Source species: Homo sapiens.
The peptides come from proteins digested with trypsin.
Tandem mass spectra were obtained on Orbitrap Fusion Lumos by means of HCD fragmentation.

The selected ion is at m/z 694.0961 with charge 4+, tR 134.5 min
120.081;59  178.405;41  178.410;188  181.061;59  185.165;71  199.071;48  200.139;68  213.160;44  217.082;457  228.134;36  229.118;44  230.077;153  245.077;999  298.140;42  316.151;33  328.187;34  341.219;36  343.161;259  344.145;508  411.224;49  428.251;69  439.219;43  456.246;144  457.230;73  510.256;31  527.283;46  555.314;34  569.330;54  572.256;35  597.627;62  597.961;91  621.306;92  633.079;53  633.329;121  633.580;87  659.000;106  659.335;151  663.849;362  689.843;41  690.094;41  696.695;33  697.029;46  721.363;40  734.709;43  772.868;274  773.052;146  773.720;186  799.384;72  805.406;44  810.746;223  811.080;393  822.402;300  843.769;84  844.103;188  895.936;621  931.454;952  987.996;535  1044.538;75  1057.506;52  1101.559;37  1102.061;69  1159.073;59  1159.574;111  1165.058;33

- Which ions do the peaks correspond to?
  1057.506 is y8, 663.849 is y10++, 721.363 is y11++, 772.868 is y12++, 822.402 is y13++, 895.936 is y14++, 597.627 is y14+++, 931.454 is y15++, 621.306 is y15+++, 987.996 is y16++, 659.000 is y16+++, 1044.538 is y17++, 696.695 is y17+++, 1101.559 is y18++, 734.709 is y18+++, 1159.073 is y19++, 773.052 is y19+++, 810.746 is y20+++, 843.769 is y21+++, 633.079 is y21++++, 245.077 is b2, 344.145 is b3, 457.230 is b4, 572.256 is b5, 799.384 is b7, 439.219 is b4-H2O, 217.082 is a2, 316.151 is a3, 689.843 is prec-NH3++++, 185.165 is internal VL-CO, 200.139 is internal NL-CO, 213.160 is internal VL, 228.134 is internal NL, 229.118 is internal EV, 230.077 is internal DN, 328.187 is internal VLD, 341.219 is internal NLL, 343.161 is internal LDN, 456.246 is internal LDNL, 120.081 is imm F, 597.961 is y14+++ isotope, 633.329 is y21++++ isotope, 633.580 is y21++++ 2nd isotope, 659.335 is y16+++ isotope, 690.094 is prec-NH3++++ isotope, 697.029 is y17+++ isotope, 811.080 is y20+++ isotope, 844.103 is y21+++ isotope, 1102.061 is y18++ isotope, 1159.574 is y19++ isotope

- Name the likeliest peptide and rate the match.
  DEVLDNLLAFVCDIRPEIHENYR
Confidence: secure, 99%